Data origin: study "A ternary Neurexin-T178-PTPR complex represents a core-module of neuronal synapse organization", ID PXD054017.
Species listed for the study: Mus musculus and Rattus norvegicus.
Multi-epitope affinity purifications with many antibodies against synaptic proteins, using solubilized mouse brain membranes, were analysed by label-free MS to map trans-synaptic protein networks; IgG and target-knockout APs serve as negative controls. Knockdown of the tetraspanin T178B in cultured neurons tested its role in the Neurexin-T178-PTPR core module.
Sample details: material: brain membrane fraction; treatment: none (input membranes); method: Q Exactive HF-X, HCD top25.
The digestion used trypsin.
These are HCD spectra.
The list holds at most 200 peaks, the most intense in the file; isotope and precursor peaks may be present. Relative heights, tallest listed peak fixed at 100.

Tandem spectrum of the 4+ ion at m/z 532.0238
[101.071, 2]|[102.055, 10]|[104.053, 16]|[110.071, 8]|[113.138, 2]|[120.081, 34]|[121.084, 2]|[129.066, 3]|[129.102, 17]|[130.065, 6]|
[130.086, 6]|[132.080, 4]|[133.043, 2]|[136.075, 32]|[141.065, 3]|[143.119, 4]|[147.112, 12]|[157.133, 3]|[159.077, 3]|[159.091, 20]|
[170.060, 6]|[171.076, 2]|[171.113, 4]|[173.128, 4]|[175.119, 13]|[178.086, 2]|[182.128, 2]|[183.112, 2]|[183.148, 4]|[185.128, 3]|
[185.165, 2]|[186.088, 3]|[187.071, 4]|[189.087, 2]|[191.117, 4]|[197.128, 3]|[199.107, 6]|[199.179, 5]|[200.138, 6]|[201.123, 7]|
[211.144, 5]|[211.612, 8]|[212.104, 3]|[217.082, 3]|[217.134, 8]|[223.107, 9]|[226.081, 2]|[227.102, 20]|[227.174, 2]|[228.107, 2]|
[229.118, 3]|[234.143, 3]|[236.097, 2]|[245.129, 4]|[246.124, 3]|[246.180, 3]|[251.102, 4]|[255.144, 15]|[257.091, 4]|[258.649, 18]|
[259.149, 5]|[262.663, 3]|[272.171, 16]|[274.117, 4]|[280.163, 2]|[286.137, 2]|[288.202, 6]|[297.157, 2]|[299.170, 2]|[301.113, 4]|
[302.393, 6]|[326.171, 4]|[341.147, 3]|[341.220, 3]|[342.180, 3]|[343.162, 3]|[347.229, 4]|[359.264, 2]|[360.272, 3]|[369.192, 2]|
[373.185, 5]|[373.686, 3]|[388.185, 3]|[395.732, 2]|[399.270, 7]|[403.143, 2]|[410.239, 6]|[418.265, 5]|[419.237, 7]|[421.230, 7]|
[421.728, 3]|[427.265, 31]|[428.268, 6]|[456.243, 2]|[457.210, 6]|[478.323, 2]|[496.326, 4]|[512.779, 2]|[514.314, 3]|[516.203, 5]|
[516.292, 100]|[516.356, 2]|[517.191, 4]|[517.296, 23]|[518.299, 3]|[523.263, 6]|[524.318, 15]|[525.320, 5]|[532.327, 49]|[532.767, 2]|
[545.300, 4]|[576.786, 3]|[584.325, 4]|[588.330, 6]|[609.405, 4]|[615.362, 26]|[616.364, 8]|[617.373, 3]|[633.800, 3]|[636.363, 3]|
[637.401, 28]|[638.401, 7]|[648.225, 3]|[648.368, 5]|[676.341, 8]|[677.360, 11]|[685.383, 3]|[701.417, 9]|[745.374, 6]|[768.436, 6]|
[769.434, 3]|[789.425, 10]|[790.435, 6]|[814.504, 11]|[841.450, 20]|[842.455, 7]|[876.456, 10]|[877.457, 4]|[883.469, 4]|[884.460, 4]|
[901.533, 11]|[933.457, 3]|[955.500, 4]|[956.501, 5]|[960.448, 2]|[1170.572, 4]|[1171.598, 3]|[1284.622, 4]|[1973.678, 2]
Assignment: KANIPIMDTGENPEVPFPR [near certain]
Modifications: none | Molecular formula: C94H149N25O29S | Precursor mass error: -0.6 ppm | Precursor neutral mass: 2124.066 Da
Fragment annotation: 102.055 is E immonium | 104.053 is M immonium | 120.081 is F immonium | 121.084 is F immonium 13C | 141.065 is internal-TG-H2O | 159.077 is internal-TG | 175.119 is y1 | 182.128 is b2-H2O | 183.112 is b2-NH3 | 183.148 is internal-IP-CO | 186.088 is internal-AN | 187.071 is internal-GE | 189.087 is internal-DT-CO | 197.128 is internal-VP | 199.107 is internal-PE-CO | 200.138 is b2 | 201.123 is internal-EV-CO | 211.144 is internal-IP | 212.104 is internal-NP | 217.082 is internal-DT | 217.134 is internal-IM-CO | 227.102 is internal-PE | 228.107 is internal-PE 13C | 229.118 is internal-EV | 245.129 is internal-IM | 255.144 is y2-NH3 | 258.649 is y4^2 | 259.149 is y4^2 13C | 262.663 is b5^2 | 272.171 is y2 | 297.157 is b3-NH3 | 299.170 is internal-ANI | 301.113 is internal-GEN | 326.171 is internal-PEV | 341.147 is internal-ENP | 342.180 is internal-PIM | 399.270 is a4 | 403.143 is internal-DTGE | 410.239 is b4-NH3 | 419.237 is y3 | 421.230 is y7^2 | 421.728 is y7^2 13C | 427.265 is b4 | 428.268 is b4 13C | 457.210 is internal-PIMD | 496.326 is a5 | 516.292 is y4 | 517.296 is y4 13C | 518.299 is y4 13C2 | 524.318 is b5 | 525.320 is b5 13C | 576.786 is b11-H2O^2 | 609.405 is a6 | 615.362 is y5 | 616.364 is y5 13C | 617.373 is y5 13C2 | 637.401 is b6 | 638.401 is b6 13C | 768.436 is b7 | 769.434 is b7 13C | 841.450 is y7 | 842.455 is y7 13C | 883.469 is b8 | 884.460 is b8 13C | 955.500 is y8 | 1170.572 is b11 | 1284.622 is b12